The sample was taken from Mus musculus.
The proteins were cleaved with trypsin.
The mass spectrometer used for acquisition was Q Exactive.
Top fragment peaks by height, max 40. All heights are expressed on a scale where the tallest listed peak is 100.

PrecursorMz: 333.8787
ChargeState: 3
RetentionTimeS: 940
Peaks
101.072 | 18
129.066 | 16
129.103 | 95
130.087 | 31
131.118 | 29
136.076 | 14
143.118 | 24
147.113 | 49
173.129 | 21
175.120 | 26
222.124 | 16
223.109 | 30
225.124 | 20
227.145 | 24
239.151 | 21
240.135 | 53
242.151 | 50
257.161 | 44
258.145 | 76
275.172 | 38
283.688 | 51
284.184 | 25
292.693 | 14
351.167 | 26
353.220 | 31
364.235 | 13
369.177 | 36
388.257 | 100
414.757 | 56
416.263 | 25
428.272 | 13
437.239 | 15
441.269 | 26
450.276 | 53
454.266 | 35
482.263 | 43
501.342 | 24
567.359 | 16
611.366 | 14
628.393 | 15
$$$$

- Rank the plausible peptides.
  {"QKELLLQK": "99%"}

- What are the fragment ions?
  y1+	147.113
y2+	275.172
y3+	388.257
y4+	501.342
b2+	257.161
y1-H2O+	129.103
y1-NH3+	130.087
y2-NH3+	258.145
b2-H2O+	239.151
b2-NH3+	240.135
b3-NH3+	369.177
b4-NH3+	482.263
a1+	101.072
LQ internal	242.151